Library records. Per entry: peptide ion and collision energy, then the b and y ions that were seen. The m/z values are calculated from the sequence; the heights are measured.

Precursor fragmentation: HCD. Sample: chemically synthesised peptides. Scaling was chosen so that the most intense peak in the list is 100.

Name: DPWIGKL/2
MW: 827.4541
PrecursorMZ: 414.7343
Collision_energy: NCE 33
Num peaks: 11
132.10 17 y1
213.09 37 b2
260.20 34 y2
317.22 100 y3
357.22 35 y6(2+)
399.17 35 b3
430.30 68 y4
512.25 3 b4
569.27 2 b5
616.38 43 y5
713.43 2 y6

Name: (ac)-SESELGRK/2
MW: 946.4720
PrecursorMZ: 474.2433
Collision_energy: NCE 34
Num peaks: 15
130.05 67 b1
147.11 8 y1
237.16 6 y4(2+)
259.09 12 b2
301.68 5 y5(2+)
303.21 5 y2
345.20 50 y6(2+)
346.12 19 b3
360.24 82 y3
409.72 26 y7(2+)
473.32 100 y4
475.17 4 b4
602.36 49 y5
689.39 89 y6
818.44 16 y7

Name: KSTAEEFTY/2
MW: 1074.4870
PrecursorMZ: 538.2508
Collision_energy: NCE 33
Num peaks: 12
182.08 100 y1
216.13 2 b2
283.13 44 y2
317.18 3 b3
323.66 1 b6(2+)
388.22 4 b4
430.20 1 y3
447.71 5 b8(2+)
517.26 10 b5
646.30 31 b6
793.37 25 b7
894.42 12 b8

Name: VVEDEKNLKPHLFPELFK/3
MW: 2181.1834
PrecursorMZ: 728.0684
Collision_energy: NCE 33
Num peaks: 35
147.11 71 y1
199.14 92 b2
294.18 62 y2
328.19 9 b3
407.27 29 y3
443.21 13 b4
515.79 21 y8(2+)
536.31 8 y4
564.32 43 y9(2+)
572.26 6 b5
628.36 9 y10(2+)
633.36 100 y5
645.35 8 b11(2+)
684.91 4 y11(2+)
700.35 5 b6
701.89 6 b12(2+)
741.93 14 y12(2+)
775.42 12 b13(2+)
780.43 66 y6
805.97 19 y13(2+)
814.39 16 b7
870.50 17 y14(2+)
888.47 16 b15(2+)
893.51 42 y7
927.48 16 b8
928.01 25 y15(2+)
945.01 14 b16(2+)
992.53 53 y16(2+)
1030.57 19 y8
1042.06 9 y17(2+)
1055.57 8 b9
1127.62 95 y9
1255.72 13 y10
1368.80 6 y11
1482.85 5 y12

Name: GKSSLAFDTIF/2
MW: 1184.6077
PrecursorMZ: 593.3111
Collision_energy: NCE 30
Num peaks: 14
166.09 100 y1
186.12 12 b2
273.16 2 b3
279.17 19 y2
346.19 1 b7(2+)
360.19 3 b4
403.71 2 b8(2+)
454.23 19 b9(2+)
473.27 11 b5
544.31 18 b6
691.38 18 b7
806.40 18 b8
907.45 55 b9
1020.54 24 b10

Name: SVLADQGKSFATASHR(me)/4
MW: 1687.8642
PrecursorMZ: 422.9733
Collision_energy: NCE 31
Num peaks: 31
163.60 6 y2(2+)
187.11 76 b2
189.13 47 y1
207.12 23 y3(2+)
242.63 16 y4(2+)
293.16 18 y5(2+)
300.19 6 b3
326.19 22 y2
328.68 8 y6(2+)
359.19 2 y10(3+)
400.22 2 b8(2+)
401.88 2 y11(3+)
402.21 2 y7(2+)
413.23 83 y3
440.22 7 y12(3+)
445.73 8 y8(2+)
463.90 9 y13(3+)
484.26 89 y4
501.60 2 y14(3+)
509.78 14 y9(2+)
538.29 34 y10(2+)
585.31 100 y5
602.32 32 y11(2+)
603.31 8 b12(2+)
656.35 63 y6
659.83 73 y12(2+)
695.35 67 y13(2+)
803.42 38 y7
890.45 94 y8
1018.54 4 y9
1075.56 14 y10

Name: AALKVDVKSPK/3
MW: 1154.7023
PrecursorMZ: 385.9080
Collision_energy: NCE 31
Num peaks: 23
143.08 27 b2
147.11 64 y1
230.15 7 y4(2+)
244.17 65 y2
256.17 14 b3
279.68 100 y5(2+)
331.20 89 y3
337.20 3 y6(2+)
384.26 5 b4
386.73 11 y7(2+)
413.26 2 b8(2+)
450.78 61 y8(2+)
456.78 4 b9(2+)
459.29 54 y4
483.33 13 b5
507.32 34 y9(2+)
542.84 27 y10(2+)
558.36 17 y5
598.36 51 b6
673.39 35 y6
697.42 3 b7
772.46 64 y7
900.55 9 y8

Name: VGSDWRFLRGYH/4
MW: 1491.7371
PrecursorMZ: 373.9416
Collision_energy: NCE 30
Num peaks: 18
156.08 37 y1
157.10 4 b2
244.13 1 b3
373.20 4 b9(3+)
376.16 5 y3
378.87 96 y8(3+)
396.71 5 y6(2+)
417.21 3 y9(3+)
446.22 35 y10(3+)
446.56 27 b11(3+)
465.23 100 y11(3+)
474.76 4 y7(2+)
532.26 2 y4
567.80 25 y8(2+)
625.31 16 y9(2+)
668.83 4 y10(2+)
669.34 3 b11(2+)
792.42 4 y6

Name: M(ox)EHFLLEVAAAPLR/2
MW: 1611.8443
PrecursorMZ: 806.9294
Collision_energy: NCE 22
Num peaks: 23
175.12 8 y1
277.09 4 b2
385.26 44 y3
414.14 33 b3
456.29 26 y4
527.33 21 y5
561.21 33 b4
598.37 30 y6
668.89 100 y12(2+)
674.30 39 b5
697.44 28 y7
733.41 6 y13(2+)
787.38 33 b6
826.48 52 y8
916.42 22 b7
939.56 48 y9
1015.49 21 b8
1052.65 46 y10
1086.53 14 b9
1157.57 20 b10
1199.71 32 y11
1228.60 25 b11
1336.77 5 y12

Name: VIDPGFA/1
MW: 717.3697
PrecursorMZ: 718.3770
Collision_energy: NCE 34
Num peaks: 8
213.16 7 b2
237.12 28 y2
294.14 10 y3
328.19 12 b3
391.20 100 y4
482.26 4 b5
506.22 13 y5
629.33 5 b6